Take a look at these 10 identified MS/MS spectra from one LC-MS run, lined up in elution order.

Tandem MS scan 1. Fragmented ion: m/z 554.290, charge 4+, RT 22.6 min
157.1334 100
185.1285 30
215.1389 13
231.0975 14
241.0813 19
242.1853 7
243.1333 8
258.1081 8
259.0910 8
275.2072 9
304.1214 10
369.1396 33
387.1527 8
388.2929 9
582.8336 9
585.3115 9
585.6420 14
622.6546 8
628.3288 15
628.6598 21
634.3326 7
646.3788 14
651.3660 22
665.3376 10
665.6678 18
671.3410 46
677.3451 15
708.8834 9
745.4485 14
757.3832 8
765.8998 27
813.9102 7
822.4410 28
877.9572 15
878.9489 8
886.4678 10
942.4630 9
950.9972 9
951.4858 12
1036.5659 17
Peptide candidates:
- ALEEQLNDHKYQVEELKK - almost certain, 99%
Protein match: Myosin motor domain-containing protein (pdam_00004233, A0A3M6UH47)
Identified fragments: a2 157.1334, int. EEQ-H2O 369.1396, b2 185.1285, y13(2+) 822.4410, y12(2+) 765.8998, y10(2+) 651.3660, int. EE-H2O 241.0813, y8 1036.5659, y14-NH3(2+) 877.9572, y16(3+) 677.3451, y6 745.4485, int. EE-CO 231.0975, y5 646.3788, int. LE-CO 215.1389, y14(2+) 886.4678, y9(2+) 582.8336, y15(2+) 950.9972, y3 388.2929, y11(2+) 708.8834, y2 275.2072, int. EE 259.0910, y12-NH3(2+) 757.3832, int. LE 243.1333, int. EEQ 387.1527, int. EQ 258.1081, int. LK 242.1853, y15(3+) 634.3326

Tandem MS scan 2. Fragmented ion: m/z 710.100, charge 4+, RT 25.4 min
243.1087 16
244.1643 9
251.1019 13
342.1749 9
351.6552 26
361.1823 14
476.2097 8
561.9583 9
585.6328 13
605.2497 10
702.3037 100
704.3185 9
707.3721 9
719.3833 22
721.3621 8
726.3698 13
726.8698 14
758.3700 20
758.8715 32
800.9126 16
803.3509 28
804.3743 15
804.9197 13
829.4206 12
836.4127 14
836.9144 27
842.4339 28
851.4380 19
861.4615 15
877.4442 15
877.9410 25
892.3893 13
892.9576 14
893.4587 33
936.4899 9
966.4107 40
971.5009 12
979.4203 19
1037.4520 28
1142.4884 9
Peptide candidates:
- TLKPEPVSEKGDGVYTVAYTPEDEGR - highly likely, 90%
Identified fragments: y6 702.3037, y8 966.4107, y7 803.3509, y9 1037.4520, b16-H2O(2+) 842.4339, y6(2+) 351.6552, b14(2+) 719.3833, b16(2+) 851.4380, b15(2+) 800.9126, y3 361.1823, y5 605.2497, b18(2+) 936.4899, y4 476.2097

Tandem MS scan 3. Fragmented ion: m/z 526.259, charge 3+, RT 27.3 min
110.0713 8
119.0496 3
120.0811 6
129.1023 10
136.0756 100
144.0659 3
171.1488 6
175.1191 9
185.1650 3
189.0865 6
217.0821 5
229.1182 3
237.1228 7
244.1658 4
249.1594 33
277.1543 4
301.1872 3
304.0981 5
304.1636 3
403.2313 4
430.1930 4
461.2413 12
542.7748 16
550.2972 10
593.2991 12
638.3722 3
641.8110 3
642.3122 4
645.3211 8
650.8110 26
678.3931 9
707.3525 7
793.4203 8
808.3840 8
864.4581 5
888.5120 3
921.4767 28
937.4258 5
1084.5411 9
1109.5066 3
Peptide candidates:
- YLDTYGADKFVER - almost certain, 99%
Identified fragments: Imm-Y 136.0756, a2 249.1594, y8 921.4767, y11(2+) 650.8110, y9(2+) 542.7748, y8(2+) 461.2413, y10(2+) 593.2991, y4 550.2972, y5 678.3931, y1 175.1191, y9 1084.5411, y6 793.4203, y12(2+) 707.3525, int. DT-CO 189.0865, Imm-F 120.0811, y7 864.4581, int. DT 217.0821, b2 277.1543, y3 403.2313, y11-H2O(2+) M+1 642.3122, int. LD 229.1182, y11-H2O(2+) 641.8110, y2 304.1636

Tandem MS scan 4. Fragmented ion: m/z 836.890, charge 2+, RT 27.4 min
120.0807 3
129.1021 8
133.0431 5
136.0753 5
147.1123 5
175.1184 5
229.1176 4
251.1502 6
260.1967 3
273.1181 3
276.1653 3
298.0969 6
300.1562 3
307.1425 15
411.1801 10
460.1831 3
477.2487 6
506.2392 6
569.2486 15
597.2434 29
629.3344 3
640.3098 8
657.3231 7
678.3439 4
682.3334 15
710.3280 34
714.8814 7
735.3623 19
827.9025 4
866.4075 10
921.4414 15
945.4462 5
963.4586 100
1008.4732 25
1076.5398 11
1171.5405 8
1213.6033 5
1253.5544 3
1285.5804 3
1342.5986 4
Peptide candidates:
- LDTGNYSWGSESVTR via the M+1 peak - highly likely, 90%
Identified fragments: y9 1008.4732, y7 735.3623, y8 921.4414, y10 1171.5405, Imm-Y 136.0753, y1 175.1184, y12 1342.5986, y6 678.3439, b2 229.1176, int. WGSE 460.1831, y11 1285.5804, int. TGN 273.1181, y2 276.1653

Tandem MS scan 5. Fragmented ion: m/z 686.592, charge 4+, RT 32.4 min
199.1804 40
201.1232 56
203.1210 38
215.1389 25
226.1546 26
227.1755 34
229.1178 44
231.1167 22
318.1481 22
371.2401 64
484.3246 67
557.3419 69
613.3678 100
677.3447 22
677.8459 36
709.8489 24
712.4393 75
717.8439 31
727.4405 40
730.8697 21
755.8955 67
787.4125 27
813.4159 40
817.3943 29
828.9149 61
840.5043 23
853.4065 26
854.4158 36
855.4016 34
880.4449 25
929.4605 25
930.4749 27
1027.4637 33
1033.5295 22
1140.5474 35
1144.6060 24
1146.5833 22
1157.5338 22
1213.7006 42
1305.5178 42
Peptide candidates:
- GSWC[Carbamidomethyl]ANKQEEDPKPYLQVELPVR - highly likely, 90%
Protein match: F5/8 type C domain-containing protein (pdam_00001591, A0A3M6U591)
Identified fragments: y5 613.3678, y6 712.4393, y4 484.3246, y3 371.2401, y10 1213.7006, b11 1305.5178, y7 840.5043

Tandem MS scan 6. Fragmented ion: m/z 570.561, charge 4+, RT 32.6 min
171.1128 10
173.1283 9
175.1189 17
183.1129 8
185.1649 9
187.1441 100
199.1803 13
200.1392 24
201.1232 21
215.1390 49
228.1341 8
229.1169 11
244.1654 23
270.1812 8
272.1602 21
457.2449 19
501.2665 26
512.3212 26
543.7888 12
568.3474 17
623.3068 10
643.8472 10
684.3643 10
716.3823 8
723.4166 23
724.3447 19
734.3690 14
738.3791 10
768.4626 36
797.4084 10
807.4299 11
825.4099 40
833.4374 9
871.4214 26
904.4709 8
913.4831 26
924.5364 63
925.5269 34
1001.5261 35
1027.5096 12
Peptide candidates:
- KGVNLPNVEVDLPAVSEQDKK - highly likely, 90%
Protein match: Pyruvate kinase (pdam_00016763, A0A3M6TBW5)
Identified fragments: y9 1001.5261, b5 512.3212, y9(2+) 501.2665, b7 723.4166, y6 734.3690, y7 833.4374, y8 904.4709
Probable second peptide in the scan: LGVFTSLM[Oxidation]EK (2+, m/z 570.80): b2 171.1128, b3 270.1812, y5 623.3068, y7 871.4214, y9 1027.5096

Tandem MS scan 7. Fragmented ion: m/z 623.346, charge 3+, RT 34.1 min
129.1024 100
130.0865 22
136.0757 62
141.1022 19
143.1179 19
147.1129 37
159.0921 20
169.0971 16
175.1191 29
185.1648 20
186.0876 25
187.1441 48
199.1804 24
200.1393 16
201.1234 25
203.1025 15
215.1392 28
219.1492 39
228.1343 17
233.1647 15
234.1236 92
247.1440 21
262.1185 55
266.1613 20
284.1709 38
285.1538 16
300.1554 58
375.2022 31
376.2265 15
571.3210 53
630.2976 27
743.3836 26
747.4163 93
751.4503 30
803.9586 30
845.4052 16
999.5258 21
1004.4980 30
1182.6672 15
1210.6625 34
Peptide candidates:
- NFIPNRFDIPASVIHK - highly likely, 90%
Identified fragments: y1-H2O 129.1024, y13(2+) 747.4163, a2 234.1236, b2 262.1185, y2 284.1709, y1 147.1129, b3 375.2022, b8 1004.4980, y14(2+) 803.9586, y7 751.4503, int. PNRFD 630.2976, int. PNRFDI 743.3836, y1-NH3 130.0865, y2-H2O 266.1613, y7(2+) 376.2265

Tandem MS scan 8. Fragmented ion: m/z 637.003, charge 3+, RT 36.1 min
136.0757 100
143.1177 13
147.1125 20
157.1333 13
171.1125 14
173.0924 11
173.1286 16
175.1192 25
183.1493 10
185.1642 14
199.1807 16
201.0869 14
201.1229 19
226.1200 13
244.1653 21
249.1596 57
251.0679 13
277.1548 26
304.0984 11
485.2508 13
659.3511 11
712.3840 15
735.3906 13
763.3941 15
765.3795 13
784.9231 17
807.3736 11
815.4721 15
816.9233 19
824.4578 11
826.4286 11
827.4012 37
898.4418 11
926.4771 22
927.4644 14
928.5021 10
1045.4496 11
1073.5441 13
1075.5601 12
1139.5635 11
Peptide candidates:
- LYVGSLHFNITEQM[Oxidation]IK - highly likely, 90%
Identified fragments: Imm-Y 136.0757, a2 249.1596, b2 277.1548, y1 147.1125, y14(2+) 816.9233, y14-CH4SO(2+) 784.9231, y6 765.3795, int. SLHF 485.2508, y9 1139.5635, y8-CH4SO 928.5021

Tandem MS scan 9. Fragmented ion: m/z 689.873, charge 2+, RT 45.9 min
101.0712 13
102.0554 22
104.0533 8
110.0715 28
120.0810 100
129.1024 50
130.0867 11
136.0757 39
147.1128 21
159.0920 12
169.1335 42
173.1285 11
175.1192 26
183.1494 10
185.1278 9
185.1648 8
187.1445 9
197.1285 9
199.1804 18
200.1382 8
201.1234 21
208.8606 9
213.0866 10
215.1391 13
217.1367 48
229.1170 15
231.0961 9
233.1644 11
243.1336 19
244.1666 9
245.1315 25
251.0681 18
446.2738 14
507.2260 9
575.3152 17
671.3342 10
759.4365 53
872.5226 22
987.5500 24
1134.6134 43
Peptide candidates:
- LMFDIALETGLR - almost certain, 99%
Identified fragments: Imm-F 120.0810, y7 759.4365, a2 217.1367, y10 1134.6134, y1 175.1192, b2 245.1315, y9 987.5500, y8 872.5226, Imm-E 102.0554, int. DI-CO 201.1234, int. LE 243.1336, y5 575.3152, int. DI 229.1170, y4 446.2738, int. LE-CO 215.1391, int. ET-H2O 213.0866, int. ET 231.0961, b4 507.2260, int. IA 185.1278, Imm-M 104.0533

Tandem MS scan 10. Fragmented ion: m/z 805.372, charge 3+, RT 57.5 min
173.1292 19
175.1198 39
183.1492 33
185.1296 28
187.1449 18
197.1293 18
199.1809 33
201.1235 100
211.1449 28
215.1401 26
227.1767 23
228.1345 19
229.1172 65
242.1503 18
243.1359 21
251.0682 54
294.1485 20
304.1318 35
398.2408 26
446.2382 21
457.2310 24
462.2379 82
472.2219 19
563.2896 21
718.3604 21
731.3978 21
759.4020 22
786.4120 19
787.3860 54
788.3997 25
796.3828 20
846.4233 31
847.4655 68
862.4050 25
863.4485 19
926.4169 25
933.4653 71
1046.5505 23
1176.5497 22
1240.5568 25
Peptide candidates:
- DLLDWGLDFVWQDM[Oxidation]TTPAM[Oxidation]K - highly likely, 90%
Protein match: Glycoside hydrolase family 31 N-terminal domain-containing protein (pdam_00018630, A0A3M6UJQ1)
Identified fragments: a2 201.1235, y4 462.2379, b2 229.1172, y4-CH4SO 398.2408, y8-CH4SO 862.4050, y10 1240.5568, b4 457.2310, y5 563.2896, y2 294.1485, int. LDWG 472.2219

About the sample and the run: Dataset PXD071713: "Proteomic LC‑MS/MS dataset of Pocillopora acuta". The specimen is from Pocillopora acuta. Conditions of this sample: material: whole larvae (pool of 10); time: stage 4 settler. The protease here was trypsin. Tandem mass spectra were obtained on Q Exactive HF by means of HCD fragmentation.